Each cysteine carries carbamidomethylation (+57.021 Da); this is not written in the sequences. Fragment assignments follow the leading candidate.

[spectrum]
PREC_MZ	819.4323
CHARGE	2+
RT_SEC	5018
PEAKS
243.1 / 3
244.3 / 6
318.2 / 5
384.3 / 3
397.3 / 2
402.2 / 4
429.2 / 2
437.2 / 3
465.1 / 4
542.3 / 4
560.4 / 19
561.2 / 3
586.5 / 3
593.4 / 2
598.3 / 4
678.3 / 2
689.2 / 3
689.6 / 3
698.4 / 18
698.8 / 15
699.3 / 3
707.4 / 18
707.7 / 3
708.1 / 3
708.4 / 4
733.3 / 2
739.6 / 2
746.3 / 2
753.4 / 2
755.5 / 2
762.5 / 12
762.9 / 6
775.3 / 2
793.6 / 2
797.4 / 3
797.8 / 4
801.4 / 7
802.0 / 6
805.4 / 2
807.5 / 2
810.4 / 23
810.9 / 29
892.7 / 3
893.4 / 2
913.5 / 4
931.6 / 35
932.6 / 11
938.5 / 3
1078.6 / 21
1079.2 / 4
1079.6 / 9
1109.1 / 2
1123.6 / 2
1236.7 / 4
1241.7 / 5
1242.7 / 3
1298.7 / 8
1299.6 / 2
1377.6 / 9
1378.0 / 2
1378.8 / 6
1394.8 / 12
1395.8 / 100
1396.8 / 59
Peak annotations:
b3	243.1
y2	244.3
y4-H2O	384.3
b5	397.3
y4	402.2
b6-H2O	542.3
b6	560.4
b6 isotope	561.2
y6	586.5
y13++	698.4
b7	707.4
y14++	762.5
prec-H2O++	810.4
y9-H2O	913.5
y9	931.6
y9 isotope	932.6
y10	1078.6
b11	1123.6
b12	1236.7
y11	1241.7
y11 isotope	1242.7
y12	1298.7
y12 isotope	1299.6
b14-NH3	1377.6
b14	1394.8
y13	1395.8
y13 isotope	1396.8
Interpretation: GGKPGYFPTFALGTPK
Match confidence: 99%
Modified residues: none; Elemental formula: C79H116N18O20; Theoretical neutral mass: 1636.8613 Da; Matched intensity: 71%; Protein match: Uncharacterized protein (AB1Y20_023070, A0AB34JC28); Residues: 161-176; Organism: Prymnesium parvum; Neutral mass: 1636.850 Da

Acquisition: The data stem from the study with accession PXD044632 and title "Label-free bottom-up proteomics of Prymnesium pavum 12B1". The biological source of the sample is Prymnesium parvum. Conditions of this sample: strain: 12B1; material: lyophilized cell pellet; extract: tryptic peptides (urea/SDS lysate). Peptides were generated by digestion with trypsin. Instrument: Orbitrap Fusion; fragmentation: CID. MS2 resolution: low (0.5 m/z tolerance).